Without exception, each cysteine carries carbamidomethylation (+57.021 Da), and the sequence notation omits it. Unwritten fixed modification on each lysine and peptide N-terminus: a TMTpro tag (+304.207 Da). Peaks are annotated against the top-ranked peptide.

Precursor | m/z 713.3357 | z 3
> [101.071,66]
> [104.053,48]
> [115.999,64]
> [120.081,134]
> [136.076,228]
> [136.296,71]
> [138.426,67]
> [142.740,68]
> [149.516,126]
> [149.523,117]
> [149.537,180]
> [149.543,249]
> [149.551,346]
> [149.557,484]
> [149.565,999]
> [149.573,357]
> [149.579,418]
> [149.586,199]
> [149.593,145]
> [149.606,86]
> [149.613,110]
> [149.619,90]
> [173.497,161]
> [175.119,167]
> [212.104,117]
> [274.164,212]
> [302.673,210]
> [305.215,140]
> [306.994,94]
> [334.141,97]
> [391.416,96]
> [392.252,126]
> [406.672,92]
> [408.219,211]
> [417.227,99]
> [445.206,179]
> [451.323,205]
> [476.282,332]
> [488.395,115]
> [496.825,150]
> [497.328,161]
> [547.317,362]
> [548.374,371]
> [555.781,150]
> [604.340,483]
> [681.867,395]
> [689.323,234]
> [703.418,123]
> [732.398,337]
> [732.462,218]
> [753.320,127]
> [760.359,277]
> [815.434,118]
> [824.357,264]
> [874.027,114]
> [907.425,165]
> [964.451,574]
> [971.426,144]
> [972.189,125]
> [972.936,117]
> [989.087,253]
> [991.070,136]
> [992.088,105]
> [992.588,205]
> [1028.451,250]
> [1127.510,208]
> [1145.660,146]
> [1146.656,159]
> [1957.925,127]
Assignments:
175.119 → y1+ +R
753.320 → y6+
824.357 → y7+ +A
971.426 → y8+ +F
1028.451 → y9+ +G
476.282 → b2+ +GN
547.317 → b3+ +A
604.340 → b4+ +G
732.398 → b5+ +Q
689.323 → y6-CH4SO+
760.359 → y7-CH4SO+
907.425 → y8-CH4SO+
964.451 → y9-CH4SO+
1127.510 → y10-CH4SO+
815.434 → b6-H2O+
101.071 → Imm-Q
104.053 → Imm-M
120.081 → Imm-F
136.076 → Imm-Y
305.215 → intact tag
First choice: GNAGQTNYGFANSTM[+15.9949]ER
Probability: 99%
Next best: none
Chemical formula: C82[13C]7H137N25[15N]2O32S; Monoisotopic mass: 2136.9819 Da; Error: +1.6 ppm; Share of listed intensity explained: 34%; Protein match: Fatty acid synthase (Fasn, P19096); Precursor neutral mass: 2136.985 Da

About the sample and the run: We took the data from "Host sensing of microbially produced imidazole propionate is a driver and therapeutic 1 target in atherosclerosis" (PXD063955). The biological source of the sample is Mus musculus. Protease used: trypsin. Instrument: Orbitrap Fusion; fragmentation: HCD.